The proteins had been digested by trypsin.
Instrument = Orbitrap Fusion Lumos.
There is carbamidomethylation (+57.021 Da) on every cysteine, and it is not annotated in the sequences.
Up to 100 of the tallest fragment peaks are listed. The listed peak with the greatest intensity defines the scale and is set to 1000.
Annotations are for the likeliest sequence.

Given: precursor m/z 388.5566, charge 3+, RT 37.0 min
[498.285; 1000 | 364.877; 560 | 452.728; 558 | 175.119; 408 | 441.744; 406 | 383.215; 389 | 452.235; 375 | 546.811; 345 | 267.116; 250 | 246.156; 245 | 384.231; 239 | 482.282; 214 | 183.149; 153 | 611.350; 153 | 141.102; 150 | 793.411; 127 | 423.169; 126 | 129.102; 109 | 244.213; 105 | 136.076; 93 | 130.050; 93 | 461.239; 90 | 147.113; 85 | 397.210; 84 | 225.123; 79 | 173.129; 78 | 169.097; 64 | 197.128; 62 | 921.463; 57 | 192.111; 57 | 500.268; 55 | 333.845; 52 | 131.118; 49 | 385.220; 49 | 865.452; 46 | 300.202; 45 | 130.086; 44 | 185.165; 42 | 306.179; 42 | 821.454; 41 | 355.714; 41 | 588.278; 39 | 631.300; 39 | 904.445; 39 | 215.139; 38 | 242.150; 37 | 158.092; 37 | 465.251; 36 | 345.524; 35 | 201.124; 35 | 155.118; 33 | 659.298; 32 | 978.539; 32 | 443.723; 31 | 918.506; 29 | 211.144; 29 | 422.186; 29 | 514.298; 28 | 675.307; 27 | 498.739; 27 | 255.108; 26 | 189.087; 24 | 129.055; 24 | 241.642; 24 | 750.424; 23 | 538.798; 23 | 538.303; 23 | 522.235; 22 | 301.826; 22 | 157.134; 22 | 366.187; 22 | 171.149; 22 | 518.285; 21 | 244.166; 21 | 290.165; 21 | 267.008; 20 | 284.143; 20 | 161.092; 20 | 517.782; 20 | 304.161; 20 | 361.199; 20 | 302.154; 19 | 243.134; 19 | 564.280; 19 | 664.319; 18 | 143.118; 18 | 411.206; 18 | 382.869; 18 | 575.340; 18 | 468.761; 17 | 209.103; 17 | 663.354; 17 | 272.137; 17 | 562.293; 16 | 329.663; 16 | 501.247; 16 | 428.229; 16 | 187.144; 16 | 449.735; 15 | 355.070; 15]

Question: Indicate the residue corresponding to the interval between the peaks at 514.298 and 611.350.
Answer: Spacing 97.052 -> proline (P), residue mass 97.053.

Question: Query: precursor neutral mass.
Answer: 1162.648 Da, where the mass equals 3 times (m/z − 1.00728).

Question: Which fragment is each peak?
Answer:
ion	m/z
a2	141.102
y1-NH3	158.092
b2	169.097
y1	175.119
y2	304.161
y5 2+	306.179
y9 3+	364.877
y6 2+	384.231
internal-IDR	385.220
b4	397.210
y7 2+	441.744
y8 2+	498.285
y4	514.298
y9-NH3 2+	538.303
y9 2+	546.811
y5	611.350
y6-NH3	750.424
y7-NH3	865.452
y8-NH3	978.539

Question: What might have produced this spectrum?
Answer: APIDRPPLER (99%)